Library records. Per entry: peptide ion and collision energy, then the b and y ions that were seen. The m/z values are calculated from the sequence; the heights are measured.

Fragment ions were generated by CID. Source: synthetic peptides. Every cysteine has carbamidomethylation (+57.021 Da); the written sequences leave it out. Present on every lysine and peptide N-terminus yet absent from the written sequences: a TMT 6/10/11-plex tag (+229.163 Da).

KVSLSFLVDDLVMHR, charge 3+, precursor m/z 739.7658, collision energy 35
294.218	3	b1++
312.178	3	y2
343.752	3	b2++
387.268	20	b3++
443.218	10	y3
443.810	18	b4++
487.326	46	b5++
542.287	10	y4
549.292	3	y9++
560.860	51	b6++
587.428	4	b1
617.402	85	b7++
622.826	1	y10++
655.371	41	y5
666.342	2	y11++
666.936	34	b8++
686.497	3	b2
722.884	1	y12++
724.450	41	b9++
770.398	28	y6
773.529	4	b3
781.963	100	b10++
815.935	2	y14++
838.505	31	b11++
885.425	34	y7
886.613	17	b4
888.040	18	b12++
953.560	10	b13++
973.645	6	b5
984.493	31	y8
1022.089	8	b14++
1097.577	13	y9
1120.713	4	b6
1233.797	3	b7
1244.646	5	y10
1331.678	6	y11
1332.865	4	b8
1444.762	1	y12
1531.794	1	y13

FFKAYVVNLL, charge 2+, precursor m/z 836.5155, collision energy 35
377.239	2	b1
557.366	1	y5
558.336	28	b5++
607.871	34	b6++
657.405	49	b7++
714.426	100	b8++
770.968	66	b9++
881.565	3	b3
952.602	3	b4
1115.665	5	b5
1148.724	1	y8
1214.734	7	b6
1295.792	2	y9
1313.802	5	b7

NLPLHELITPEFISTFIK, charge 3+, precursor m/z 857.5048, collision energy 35
245.184	2	y2++
344.213	10	b1
376.276	95	y1
402.750	14	b5++
412.758	3	y5++
457.297	13	b2
467.271	68	b6++
469.300	3	y6++
489.360	68	y2
523.813	100	b7++
542.834	5	y7++
554.350	8	b3
580.355	62	b8++
607.355	5	y8++
630.879	59	b9++
636.428	32	y3
655.882	38	y9++
667.434	16	b4
679.406	17	b10++
706.405	21	y10++
737.476	32	y4
743.927	62	b11++
762.947	16	y11++
804.493	38	b5
817.461	68	b12++
819.489	33	y12++
824.508	84	y5
874.003	46	b13++
884.011	10	y13++
917.519	36	b14++
933.536	11	b6
937.592	25	y6
968.043	19	b15++
1009.082	5	y15++
1041.577	35	b16++
1046.620	13	b7
1057.609	3	y16++
1084.660	13	y7
1098.119	52	b17++
1114.151	51	y17++
1159.704	19	b8
1213.703	3	y8
1260.751	21	b9
1310.756	65	y9
1357.804	6	b10
1411.803	21	y10
1524.887	3	y11

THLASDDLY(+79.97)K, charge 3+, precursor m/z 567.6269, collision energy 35
234.642	3	b2++
291.184	16	b3++
326.703	25	b4++
331.218	3	b1
366.698	37	y3++
370.219	9	b5++
376.276	57	y1
424.212	20	y4++
427.732	55	b6++
468.277	31	b2
481.725	10	y5++
485.246	100	b7++
525.241	27	y6++
541.788	74	b8++
560.760	4	y7++
581.361	15	b3
617.302	8	y8++
619.305	90	y2
652.398	25	b4
663.302	36	b9++
685.831	1	y9++
732.389	34	y3
739.430	5	b5
847.416	21	y4
854.457	12	b6
962.443	7	y5
969.484	10	b7
1049.475	10	y6

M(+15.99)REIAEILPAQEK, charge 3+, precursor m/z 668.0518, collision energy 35
331.678	5	b3++
376.276	14	y1
401.237	41	y5++
457.779	5	y6++
488.260	11	b6++
505.318	11	y2
544.802	27	b7++
601.344	100	b8++
633.377	16	y3
649.871	11	b9++
662.349	3	b3
685.389	5	b10++
704.414	5	y4
749.418	8	b11++
801.467	62	y5
813.940	8	b12++
914.551	8	y6
1088.597	3	b7
1201.681	14	b8

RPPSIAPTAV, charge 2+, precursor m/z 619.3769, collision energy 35
189.123	2	y2
290.171	2	y3
386.271	18	b1
387.224	28	y4
390.750	5	b5++
426.269	24	b6++
458.261	6	y5
474.795	11	b7++
483.324	2	b2
525.319	74	b8++
560.837	100	b9++
571.345	1	y6
667.409	3	b4
780.493	13	b5
851.530	66	b6
852.483	51	y9
1049.630	5	b8
1120.668	2	b9

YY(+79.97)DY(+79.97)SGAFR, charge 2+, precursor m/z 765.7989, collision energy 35
322.187	14	y2
393.234	23	b1
448.171	2	y7++
450.246	12	y4
537.278	11	y5
569.686	3	y8++
636.263	12	b2
751.290	100	b3
780.308	82	y6
895.335	8	y7
994.320	11	b4
1081.352	5	b5
1138.373	30	b6
1209.410	31	b7
1356.479	28	b8